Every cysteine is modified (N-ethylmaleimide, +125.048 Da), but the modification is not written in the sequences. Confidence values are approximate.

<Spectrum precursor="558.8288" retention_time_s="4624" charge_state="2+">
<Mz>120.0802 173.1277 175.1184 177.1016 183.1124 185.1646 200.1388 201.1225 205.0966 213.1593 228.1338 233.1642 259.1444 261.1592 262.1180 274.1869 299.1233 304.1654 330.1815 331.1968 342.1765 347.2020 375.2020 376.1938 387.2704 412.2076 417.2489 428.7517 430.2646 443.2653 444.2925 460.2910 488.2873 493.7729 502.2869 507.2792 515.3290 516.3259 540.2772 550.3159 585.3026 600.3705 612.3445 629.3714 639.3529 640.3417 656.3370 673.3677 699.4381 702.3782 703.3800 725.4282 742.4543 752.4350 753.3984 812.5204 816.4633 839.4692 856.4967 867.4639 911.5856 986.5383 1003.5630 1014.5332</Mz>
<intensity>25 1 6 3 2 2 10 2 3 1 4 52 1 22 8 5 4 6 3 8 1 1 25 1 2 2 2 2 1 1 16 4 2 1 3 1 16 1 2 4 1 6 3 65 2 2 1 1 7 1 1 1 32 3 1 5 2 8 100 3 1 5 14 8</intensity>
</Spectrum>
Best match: LFNINAGIVR, 99%
Mass error: -1.9 ppm; Share of listed intensity explained: 83%; Precursor neutral mass: 1115.643 Da; Order not fixed by the main ion series: none
Peak assignments:
  175.1184 y1 +R
  274.1869 y2 +V
  387.2704 y3 +I
  444.2925 y4 +G
  515.3290 y5 +A
  629.3714 y6 +N
  742.4543 y7 +I
  856.4967 y8 +N
  428.7517 y8^2
  1003.5630 y9 +F
  502.2869 y9^2
  261.1592 b2 +LF
  375.2020 b3 +N
  488.2873 b4 +I
  673.3677 b6 +NA
  612.3445 y6-17
  725.4282 y7-17
  839.4692 y8-17
  986.5383 y9-17
  493.7729 y9-17^2
  585.3026 b5-17
  656.3370 b6-17
  233.1642 a2
  460.2910 a4
  550.3159 parent-17^2
  185.1646 internal IV-28
  200.1388 internal NI-28
  213.1593 internal IV
  228.1338 internal NI
  262.1180 internal FN
  342.1765 internal NIN
  120.0802 Imm-F

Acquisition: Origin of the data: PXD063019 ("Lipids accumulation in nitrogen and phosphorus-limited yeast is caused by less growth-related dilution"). The study covers Yarrowia lipolytica and Rhodotorula toruloides. Sample conditions: strain: IFO0880; material: cells; method: label-free data-dependent acquisition, Orbitrap Fusion Lumos. The proteins underwent trypsin digestion. The peptide ions were fragmented by HCD.